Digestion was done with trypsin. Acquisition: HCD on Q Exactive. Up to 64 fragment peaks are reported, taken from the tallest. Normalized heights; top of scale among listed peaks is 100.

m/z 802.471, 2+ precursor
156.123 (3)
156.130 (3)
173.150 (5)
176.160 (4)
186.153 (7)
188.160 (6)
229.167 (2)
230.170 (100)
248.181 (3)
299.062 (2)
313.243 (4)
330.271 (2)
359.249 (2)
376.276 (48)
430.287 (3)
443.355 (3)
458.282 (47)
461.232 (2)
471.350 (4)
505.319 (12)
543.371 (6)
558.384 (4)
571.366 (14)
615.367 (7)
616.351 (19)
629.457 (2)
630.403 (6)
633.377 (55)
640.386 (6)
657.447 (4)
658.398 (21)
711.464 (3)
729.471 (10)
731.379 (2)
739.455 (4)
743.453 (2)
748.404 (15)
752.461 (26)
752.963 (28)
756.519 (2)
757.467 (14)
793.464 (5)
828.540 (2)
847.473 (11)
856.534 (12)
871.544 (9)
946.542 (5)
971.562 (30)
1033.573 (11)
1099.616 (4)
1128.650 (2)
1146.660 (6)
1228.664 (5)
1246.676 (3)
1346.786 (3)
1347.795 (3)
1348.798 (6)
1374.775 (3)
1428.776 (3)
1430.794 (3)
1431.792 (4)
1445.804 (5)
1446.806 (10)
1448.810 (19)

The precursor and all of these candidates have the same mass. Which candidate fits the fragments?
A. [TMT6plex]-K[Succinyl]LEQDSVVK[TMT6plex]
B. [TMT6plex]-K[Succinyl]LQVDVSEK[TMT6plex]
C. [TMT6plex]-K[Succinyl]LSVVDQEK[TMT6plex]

The answer is C.

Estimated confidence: good
Peak annotations:
m/z 230.170: cleaved tag
m/z 359.249: y1-NH3
m/z 376.276: y1
m/z 430.287: a1
m/z 458.282: b1
m/z 505.319: y2
m/z 543.371: a2
m/z 571.366: b2
m/z 615.367: y3-H2O
m/z 616.351: y3-NH3
m/z 630.403: a3
m/z 633.377: y3
m/z 640.386: b3-H2O
m/z 658.398: b3
m/z 729.471: a4
m/z 731.379: y4-NH3
m/z 739.455: b4-H2O
m/z 748.404: y4
m/z 757.467: b4
m/z 793.464: precursor-H2O^2
m/z 828.540: a5
m/z 847.473: y5
m/z 856.534: b5
m/z 946.542: y6
m/z 971.562: b6
m/z 1033.573: y7
m/z 1099.616: b7
m/z 1128.650: y8-H2O
m/z 1146.660: y8
m/z 1228.664: b8